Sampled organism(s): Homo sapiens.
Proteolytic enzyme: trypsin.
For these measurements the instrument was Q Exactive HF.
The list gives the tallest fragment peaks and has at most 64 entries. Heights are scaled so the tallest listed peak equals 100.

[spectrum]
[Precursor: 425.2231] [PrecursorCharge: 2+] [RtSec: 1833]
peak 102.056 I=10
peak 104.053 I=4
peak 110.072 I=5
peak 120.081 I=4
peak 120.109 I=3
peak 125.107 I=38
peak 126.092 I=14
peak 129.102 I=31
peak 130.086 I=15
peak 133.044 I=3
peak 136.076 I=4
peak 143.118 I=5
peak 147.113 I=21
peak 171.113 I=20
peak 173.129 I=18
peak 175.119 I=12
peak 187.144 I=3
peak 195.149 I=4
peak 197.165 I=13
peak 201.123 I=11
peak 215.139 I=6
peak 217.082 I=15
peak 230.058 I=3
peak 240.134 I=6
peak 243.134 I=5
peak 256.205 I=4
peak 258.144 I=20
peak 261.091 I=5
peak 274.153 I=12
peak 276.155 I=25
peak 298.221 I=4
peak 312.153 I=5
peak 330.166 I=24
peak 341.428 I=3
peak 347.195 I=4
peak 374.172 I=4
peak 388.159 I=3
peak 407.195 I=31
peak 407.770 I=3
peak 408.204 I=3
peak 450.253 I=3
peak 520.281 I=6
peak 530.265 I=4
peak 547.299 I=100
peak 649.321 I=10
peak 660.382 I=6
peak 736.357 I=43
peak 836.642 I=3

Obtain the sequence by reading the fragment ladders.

The 2+ precursor ion, m/z 425.2231, has neutral mass 848.432 Da.

The y-ion series, read from the C-terminus, with a start of 19.018 (water plus a proton):
y1 147.113: +128.095 = K
y2 276.155: +129.042 = E
y3 407.195: +131.040 = M
y4 520.281: +113.086 = L/I
y5 649.321: +129.040 = E
y6 736.357: +87.036 = S
Step from the final y ion to the whole peptide (MH+): 113.08 = L/I

The b-ion series, read from the N-terminus, with a start of 1.007 (one proton):
b2 201.123: +200.116 = maybe L/I + S, or T + V; order not shown
b3 330.166: +129.043 = E

We match the spectrum to LSEIMEK, calculated mass 848.431 Da. The masses do not tell L from I, so that choice is not read from the ladders.

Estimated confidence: 99%
Fragment annotation: 147.11: y1; 276.16: y2; 407.20: y3; 520.28: y4; 649.32: y5; 736.36: y6; 201.12: b2; 330.17: b3; 129.10: y1-H2O; 130.09: y1-NH3; 258.14: y2-H2O; 312.15: b3-H2O; 173.13: a2; 374.17: internal EIM; 102.06: Imm-E; 104.05: Imm-M